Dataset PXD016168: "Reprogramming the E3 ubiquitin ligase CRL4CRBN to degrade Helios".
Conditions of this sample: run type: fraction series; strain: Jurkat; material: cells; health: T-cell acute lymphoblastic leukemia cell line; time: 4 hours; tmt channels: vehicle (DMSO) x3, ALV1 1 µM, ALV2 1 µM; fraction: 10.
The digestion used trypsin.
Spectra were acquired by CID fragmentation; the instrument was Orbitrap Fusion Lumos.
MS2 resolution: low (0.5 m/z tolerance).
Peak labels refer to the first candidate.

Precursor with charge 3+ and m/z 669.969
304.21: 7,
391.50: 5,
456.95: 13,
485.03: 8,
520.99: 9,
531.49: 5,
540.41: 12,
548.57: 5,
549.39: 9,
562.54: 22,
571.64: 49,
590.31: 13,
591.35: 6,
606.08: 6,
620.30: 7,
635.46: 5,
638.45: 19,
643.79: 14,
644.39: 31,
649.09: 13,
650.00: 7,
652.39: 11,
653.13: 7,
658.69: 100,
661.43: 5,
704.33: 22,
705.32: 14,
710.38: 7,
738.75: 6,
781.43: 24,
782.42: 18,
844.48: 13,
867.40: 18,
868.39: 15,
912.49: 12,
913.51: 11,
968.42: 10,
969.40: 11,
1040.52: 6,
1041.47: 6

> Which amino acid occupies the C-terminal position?
Arginine, i.e. R.

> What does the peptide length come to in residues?
The peptide is 15 residues long.

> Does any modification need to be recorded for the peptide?
Yes, namely a TMT 6/10/11-plex tag on the N-terminus.

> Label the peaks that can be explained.
304.21 -> y(2) | 590.31 -> y(5) | 704.33 -> y(6) | 867.40 -> y(7) | 968.42 -> y(8) | 485.03 -> y(8) 2+ | 710.38 -> b(4) | 781.43 -> b(5) | 912.49 -> b(6) | 456.95 -> b(6) 2+ | 1040.52 -> b(7) | 520.99 -> b(7) 2+ | 571.64 -> b(8) 2+ | 653.13 -> b(9) 2+ | 562.54 -> b(8)-H2O 2+ | 643.79 -> b(9)-H2O 2+ | 591.35 -> y(5) M+1

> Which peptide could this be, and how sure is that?
[TMT6plex]-TYTDAMQTYNGNDER, secure, 99%

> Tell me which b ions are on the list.
b4, b5, b6, b7, b8 and b9.

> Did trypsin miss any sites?
No site was missed.

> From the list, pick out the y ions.
y2, y5, y6, y7 and y8.